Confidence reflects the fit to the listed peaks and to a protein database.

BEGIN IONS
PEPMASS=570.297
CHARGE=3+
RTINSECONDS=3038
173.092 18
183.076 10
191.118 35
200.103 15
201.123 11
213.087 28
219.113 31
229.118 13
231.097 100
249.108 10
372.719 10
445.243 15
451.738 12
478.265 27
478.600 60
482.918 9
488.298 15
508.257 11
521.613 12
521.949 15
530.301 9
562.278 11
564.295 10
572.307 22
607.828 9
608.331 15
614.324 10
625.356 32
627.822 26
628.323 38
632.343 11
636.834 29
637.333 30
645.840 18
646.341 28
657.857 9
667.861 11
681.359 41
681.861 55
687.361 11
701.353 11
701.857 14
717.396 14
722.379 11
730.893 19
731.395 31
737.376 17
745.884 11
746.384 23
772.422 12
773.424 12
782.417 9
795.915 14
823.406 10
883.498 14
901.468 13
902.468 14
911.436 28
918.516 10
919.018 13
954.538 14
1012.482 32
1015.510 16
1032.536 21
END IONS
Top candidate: FAIRHFENKFAVET
Est. probability: 0.99
Mods: none; Calculated mass: 1707.8733 Da; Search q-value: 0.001; Protein's organism: Homo sapiens; Observed mass: 1707.869 Da
Peaks accounted for: a2 at 191.118 | b2 at 219.113 | y2-H2O at 231.097 | y2 at 249.108 | b4 at 488.298 | b8++ at 508.257 | precursor-H2O+++ at 564.295 | b9++ at 572.307 | b5-NH3 at 608.331 | b5 at 625.356 | b10-H2O++ at 636.834 | b10-NH3++ at 637.333 | b10++ at 645.840 | b10++ iso1 at 646.341 | b11++ at 681.359 | b11++ iso1 at 681.861 | b12-NH3++ at 722.379 | b12++ at 730.893 | b12++ iso1 at 731.395 | y12-NH3++ at 737.376 | y12++ at 745.884 | b6 at 772.422 | b6 iso1 at 773.424 | b7 at 901.468 | b7 iso1 at 902.468 | b8 at 1015.510

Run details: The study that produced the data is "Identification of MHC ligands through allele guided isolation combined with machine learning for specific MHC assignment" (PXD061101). Taxonomy: Homo sapiens. The study tests how the acetonitrile concentration used to elute MHC class I ligands from C18 cartridges changes which ligands are recovered, including modified peptides and allele-specific ligands. Immunoprecipitated MHC eluates from one cell line lysate were split and eluted with 5%, 20%, 35%, 50% acetonitrile or a sequential mix. The data also support a new MHC class I ligand prediction algorithm. Recorded for this sample: strain: LP-1; material: cell line MHC class I immunopeptides; extract: sequential acetonitrile elution (mix). There was no protease digestion in this experiment. Precursors were fragmented using HCD; instrument: Q Exactive.